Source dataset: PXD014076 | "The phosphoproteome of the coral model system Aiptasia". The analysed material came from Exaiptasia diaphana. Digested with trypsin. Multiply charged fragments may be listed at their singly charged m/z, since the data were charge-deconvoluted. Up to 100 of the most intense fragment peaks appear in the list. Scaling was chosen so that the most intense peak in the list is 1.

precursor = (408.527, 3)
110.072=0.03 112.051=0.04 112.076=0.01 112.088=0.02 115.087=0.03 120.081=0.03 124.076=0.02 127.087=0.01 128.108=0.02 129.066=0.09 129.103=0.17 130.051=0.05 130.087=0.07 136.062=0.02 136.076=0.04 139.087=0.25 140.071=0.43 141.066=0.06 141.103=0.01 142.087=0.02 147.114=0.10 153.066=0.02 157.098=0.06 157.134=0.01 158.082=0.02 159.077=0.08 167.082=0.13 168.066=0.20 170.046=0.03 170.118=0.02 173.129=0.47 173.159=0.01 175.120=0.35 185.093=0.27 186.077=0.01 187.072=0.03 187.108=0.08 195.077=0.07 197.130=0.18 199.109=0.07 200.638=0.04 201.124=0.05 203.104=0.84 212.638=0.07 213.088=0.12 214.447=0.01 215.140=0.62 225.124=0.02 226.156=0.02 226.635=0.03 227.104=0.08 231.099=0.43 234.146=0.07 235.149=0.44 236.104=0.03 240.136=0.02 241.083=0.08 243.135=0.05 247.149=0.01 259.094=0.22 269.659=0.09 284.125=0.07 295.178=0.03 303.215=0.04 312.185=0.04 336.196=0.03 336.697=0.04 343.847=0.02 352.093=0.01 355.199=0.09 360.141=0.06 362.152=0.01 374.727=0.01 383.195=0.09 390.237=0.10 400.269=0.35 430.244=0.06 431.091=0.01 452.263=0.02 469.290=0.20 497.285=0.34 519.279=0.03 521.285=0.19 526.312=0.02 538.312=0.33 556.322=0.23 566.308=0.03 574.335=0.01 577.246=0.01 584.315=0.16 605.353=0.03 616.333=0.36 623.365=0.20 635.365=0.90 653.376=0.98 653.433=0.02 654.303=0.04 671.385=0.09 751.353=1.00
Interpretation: TEEIPSS(ph)PKR - 0.99
Modifications: phosphorylation on S7 | Share of listed intensity explained: 39% | Backbone bonds with an ion: 7 of 9 | Species: Exaiptasia diaphana | Observed mass: 1222.559 Da | Order not fixed by the main ion series: T1-E2, S6-S7
Peak labels: y1 (175.12), y2 (303.22), y3 (400.27), y3 2+ (200.64), y5 (654.30), y6 (751.35), b2 (231.10), b3 (360.14), y4-H3PO4 (469.29), y4-H3PO4 2+ (235.15), y5-H3PO4 (556.32), y6-H3PO4 (653.38), b2-H2O (213.09), a2 (203.10), int. PSS(ph) (352.09), int. PSS(ph)PK (577.25), imm R-NH3 (112.09)